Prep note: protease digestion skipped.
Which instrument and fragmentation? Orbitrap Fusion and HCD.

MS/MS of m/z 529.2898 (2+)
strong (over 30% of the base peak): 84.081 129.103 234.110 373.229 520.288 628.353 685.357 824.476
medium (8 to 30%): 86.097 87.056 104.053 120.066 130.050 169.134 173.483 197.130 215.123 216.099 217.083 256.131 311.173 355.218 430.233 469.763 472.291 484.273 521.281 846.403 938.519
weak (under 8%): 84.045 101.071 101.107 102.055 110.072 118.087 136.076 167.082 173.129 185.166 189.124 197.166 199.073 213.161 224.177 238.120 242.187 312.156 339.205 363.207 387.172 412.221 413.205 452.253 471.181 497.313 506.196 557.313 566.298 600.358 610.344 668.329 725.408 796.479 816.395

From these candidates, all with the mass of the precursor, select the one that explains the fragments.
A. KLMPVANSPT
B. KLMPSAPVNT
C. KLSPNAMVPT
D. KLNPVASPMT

Best fit: B
The b and y ion matches total 7 for A, 14 for B, 5 for C and 5 for D.

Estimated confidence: 99%
Matched peaks: imm(K-NH3) (84.081); imm(L/I) (86.097); imm(N) (87.056); a1 (101.107); y1-H2O (102.055); imm(M) (104.053); y1 (120.066); internal PV-CO (169.134); internal PV (197.130); y2-H2O (216.099); y2-NH3 (217.083); b2-H2O (224.177); y2 (234.110); internal PSA-H2O (238.120); b2 (242.187); internal PSA (256.131); internal PVN (311.173); b3-H2O (355.218); b7²⁺ (363.207); b3 (373.229); internal MPSA (387.172); y4-H2O (412.221); y4-NH3 (413.205); y4 (430.233); internal PSAPV (452.253); b9²⁺ (469.763); precursor-H2O²⁺ (520.288); b5 (557.313); internal PSAPVN (566.298); a6 (600.358); b6-H2O (610.344); b6 (628.353); y7-NH3 (668.329); y7 (685.357); b7 (725.408); a8 (796.479); y8 (816.395); b8 (824.476); b9 (938.519)